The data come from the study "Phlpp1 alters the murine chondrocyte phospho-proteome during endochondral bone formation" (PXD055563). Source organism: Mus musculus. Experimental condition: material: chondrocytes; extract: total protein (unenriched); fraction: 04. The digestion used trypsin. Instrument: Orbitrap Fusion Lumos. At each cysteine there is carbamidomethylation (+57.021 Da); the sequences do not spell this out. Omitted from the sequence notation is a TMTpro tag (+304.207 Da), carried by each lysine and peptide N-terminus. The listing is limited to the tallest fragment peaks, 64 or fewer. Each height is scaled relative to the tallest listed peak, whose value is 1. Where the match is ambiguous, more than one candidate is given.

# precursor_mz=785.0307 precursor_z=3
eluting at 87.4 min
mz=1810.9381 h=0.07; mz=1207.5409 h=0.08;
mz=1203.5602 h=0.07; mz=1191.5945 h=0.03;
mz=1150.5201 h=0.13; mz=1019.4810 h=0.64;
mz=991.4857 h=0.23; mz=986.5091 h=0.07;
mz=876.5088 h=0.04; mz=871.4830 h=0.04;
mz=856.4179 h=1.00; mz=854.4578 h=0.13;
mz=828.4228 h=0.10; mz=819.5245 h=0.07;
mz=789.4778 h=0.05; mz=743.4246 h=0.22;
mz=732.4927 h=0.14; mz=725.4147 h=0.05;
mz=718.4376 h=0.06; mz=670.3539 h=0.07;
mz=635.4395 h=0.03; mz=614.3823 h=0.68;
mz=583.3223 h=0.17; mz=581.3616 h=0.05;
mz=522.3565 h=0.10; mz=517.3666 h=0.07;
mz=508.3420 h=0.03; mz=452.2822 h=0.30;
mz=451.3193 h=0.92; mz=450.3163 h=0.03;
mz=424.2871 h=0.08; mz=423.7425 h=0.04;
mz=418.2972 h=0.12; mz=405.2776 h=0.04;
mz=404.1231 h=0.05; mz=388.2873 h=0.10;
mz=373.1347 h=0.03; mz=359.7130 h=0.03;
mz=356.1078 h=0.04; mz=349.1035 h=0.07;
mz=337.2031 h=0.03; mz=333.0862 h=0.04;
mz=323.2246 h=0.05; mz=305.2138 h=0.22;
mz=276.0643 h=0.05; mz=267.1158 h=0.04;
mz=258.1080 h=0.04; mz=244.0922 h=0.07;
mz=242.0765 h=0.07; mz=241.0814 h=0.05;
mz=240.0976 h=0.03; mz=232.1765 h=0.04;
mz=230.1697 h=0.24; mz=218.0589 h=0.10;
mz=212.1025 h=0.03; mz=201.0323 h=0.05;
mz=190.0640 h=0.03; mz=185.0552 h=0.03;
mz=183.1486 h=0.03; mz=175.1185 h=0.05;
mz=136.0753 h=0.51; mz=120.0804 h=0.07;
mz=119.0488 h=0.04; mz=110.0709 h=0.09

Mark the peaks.
120.0804  immonium F
136.0753  immonium Y
190.0640  internal GC-28
218.0589  internal GC
240.0976  internal QE-18
244.0922  internal DQ
258.1080  internal QE
276.0643  internal CD
305.2138  tag ion
333.0862  internal GCD
373.1347  internal DQE
404.1231  internal CDQ
424.2871  a1
451.3193  y1
452.2822  b1
583.3223  b2
614.3823  y2
670.3539  b3
725.4147  y3-18
743.4246  y3
828.4228  a5
854.4578  y4-17
856.4179  b5
871.4830  y4
986.5091  y5
991.4857  a6
1019.4810  b6
1150.5201  b7
1203.5602  y7
1207.5409  b8

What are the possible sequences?
FMSDAYMGCDQEYK [almost certain]

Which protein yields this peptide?
U5 small nuclear ribonucleoprotein 200 kDa helicase (Snrnp200, Q6P4T2), residues 2108 to 2121.

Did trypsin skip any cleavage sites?
Missed sites: 0.